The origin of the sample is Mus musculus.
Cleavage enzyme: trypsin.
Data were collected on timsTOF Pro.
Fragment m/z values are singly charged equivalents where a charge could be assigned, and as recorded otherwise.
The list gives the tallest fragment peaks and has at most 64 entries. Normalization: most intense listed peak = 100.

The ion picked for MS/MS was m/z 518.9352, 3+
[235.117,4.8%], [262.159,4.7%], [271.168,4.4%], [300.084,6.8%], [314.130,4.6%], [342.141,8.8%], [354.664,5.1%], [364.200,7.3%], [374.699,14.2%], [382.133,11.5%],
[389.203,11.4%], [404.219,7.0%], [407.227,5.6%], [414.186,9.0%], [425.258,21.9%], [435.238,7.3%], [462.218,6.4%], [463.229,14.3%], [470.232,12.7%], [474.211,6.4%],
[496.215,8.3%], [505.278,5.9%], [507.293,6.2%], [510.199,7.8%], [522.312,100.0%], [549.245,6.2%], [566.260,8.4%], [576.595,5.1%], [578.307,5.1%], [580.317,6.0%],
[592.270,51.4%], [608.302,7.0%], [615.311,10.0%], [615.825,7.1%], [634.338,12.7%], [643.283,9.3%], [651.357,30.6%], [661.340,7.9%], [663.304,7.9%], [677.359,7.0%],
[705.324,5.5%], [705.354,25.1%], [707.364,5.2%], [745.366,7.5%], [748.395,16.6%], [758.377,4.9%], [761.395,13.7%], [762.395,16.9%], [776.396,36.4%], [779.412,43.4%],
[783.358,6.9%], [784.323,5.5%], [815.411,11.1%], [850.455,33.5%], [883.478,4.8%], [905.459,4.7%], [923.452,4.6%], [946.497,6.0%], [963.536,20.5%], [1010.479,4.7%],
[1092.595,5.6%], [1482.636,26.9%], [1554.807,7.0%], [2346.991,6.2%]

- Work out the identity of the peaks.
  425.258 y3 +HLR | 522.312 y4 +P | 651.357 y5 +E | 779.412 y6 +Q | 850.455 y7 +A | 963.536 y8 +L | 615.311 y10++ +HE | 463.229 b4 | 592.270 b5 +E | 705.354 b6 +L | 776.396 b7 +A | 634.338 y5-NH3 | 761.395 y6-H2O | 762.395 y6-NH3 | 946.497 y8-NH3 | 758.377 b7-H2O | 677.359 a6 | 748.395 a7 | 1554.807 precursor | 235.117 internal PH | 382.133 internal DHE

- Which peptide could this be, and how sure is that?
  1. PLDHELAQEPHLR [near certain, 99%]

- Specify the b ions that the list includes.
  b4, b5, b6 and b7.

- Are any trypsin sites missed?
  Count: 0.

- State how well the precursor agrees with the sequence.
  We calculate m/z 518.9390, so the error is -7.2 ppm.

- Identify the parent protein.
  Chloride intracellular channel protein 3 (Clic3, Q9D7P7), residues 146 to 158.